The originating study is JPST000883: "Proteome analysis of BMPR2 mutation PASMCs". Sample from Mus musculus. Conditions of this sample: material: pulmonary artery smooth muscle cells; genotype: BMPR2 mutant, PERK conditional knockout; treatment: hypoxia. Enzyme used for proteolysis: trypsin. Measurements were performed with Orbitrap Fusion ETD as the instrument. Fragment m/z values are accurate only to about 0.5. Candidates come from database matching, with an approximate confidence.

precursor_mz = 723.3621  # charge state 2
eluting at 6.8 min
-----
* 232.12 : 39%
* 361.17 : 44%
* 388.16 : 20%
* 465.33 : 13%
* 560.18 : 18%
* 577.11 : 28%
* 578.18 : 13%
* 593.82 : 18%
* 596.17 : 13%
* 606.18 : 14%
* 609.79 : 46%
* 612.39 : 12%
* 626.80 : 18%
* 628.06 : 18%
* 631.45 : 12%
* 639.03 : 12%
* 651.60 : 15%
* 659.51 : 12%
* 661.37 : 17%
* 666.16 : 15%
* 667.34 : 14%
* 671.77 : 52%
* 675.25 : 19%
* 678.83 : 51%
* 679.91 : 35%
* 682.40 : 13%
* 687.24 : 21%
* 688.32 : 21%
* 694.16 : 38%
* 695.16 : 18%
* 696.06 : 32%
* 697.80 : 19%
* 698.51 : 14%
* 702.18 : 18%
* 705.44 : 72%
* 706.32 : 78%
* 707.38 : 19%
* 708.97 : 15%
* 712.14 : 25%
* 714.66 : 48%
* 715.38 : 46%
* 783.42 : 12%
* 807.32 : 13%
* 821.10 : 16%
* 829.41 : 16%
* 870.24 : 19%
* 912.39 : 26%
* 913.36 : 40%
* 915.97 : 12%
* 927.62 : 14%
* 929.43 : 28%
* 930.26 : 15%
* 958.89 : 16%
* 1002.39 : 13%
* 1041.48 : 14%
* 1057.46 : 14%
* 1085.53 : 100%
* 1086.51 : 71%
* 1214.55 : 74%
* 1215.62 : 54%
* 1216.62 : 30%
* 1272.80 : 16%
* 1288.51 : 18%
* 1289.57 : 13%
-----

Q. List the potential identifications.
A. MKQEPVRSEEGR (confidence 99%)

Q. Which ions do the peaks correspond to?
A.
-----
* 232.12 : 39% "y2 or a2"
* 361.17 : 44% "y3"
* 388.16 : 20% "b3"
* 465.33 : 13% "y8^2"
* 560.18 : 18% "y5-NH3"
* 577.11 : 28% "y5"
* 578.18 : 13% "y5 13C"
* 593.82 : 18% "y10^2"
* 596.17 : 13% "b5-H2O"
* 606.18 : 14% "none"
* 609.79 : 46% "none"
* 612.39 : 12% "none"
* 626.80 : 18% "none"
* 628.06 : 18% "none"
* 631.45 : 12% "none"
* 639.03 : 12% "none"
* 651.60 : 15% "none"
* 659.51 : 12% "none"
* 661.37 : 17% "none"
* 666.16 : 15% "none"
* 667.34 : 14% "none"
* 671.77 : 52% "none"
* 675.25 : 19% "none"
* 678.83 : 51% "none"
* 679.91 : 35% "none"
* 682.40 : 13% "none"
* 687.24 : 21% "none"
* 688.32 : 21% "none"
* 694.16 : 38% "none"
* 695.16 : 18% "none"
* 696.06 : 32% "none"
* 697.80 : 19% "none"
* 698.51 : 14% "none"
* 702.18 : 18% "none"
* 705.44 : 72% "none"
* 706.32 : 78% "none"
* 707.38 : 19% "none"
* 708.97 : 15% "none"
* 712.14 : 25% "none"
* 714.66 : 48% "prec-H2O^2"
* 715.38 : 46% "none"
* 783.42 : 12% "none"
* 807.32 : 13% "none"
* 821.10 : 16% "none"
* 829.41 : 16% "none"
* 870.24 : 19% "none"
* 912.39 : 26% "y8-NH3"
* 913.36 : 40% "none"
* 915.97 : 12% "none"
* 927.62 : 14% "none"
* 929.43 : 28% "y8"
* 930.26 : 15% "y8 13C"
* 958.89 : 16% "none"
* 1002.39 : 13% "none"
* 1041.48 : 14% "y9-NH3"
* 1057.46 : 14% "none"
* 1085.53 : 100% "b9"
* 1086.51 : 71% "b9 13C"
* 1214.55 : 74% "b10"
* 1215.62 : 54% "b10 13C"
* 1216.62 : 30% "none"
* 1272.80 : 16% "none"
* 1288.51 : 18% "none"
* 1289.57 : 13% "none"
-----

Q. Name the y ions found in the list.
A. y3, y5, y8 and y10.

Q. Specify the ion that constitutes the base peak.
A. The signal at m/z 1085.53 corresponds to b9, namely the first 9 residues (MKQEPVRSE), charge 1+.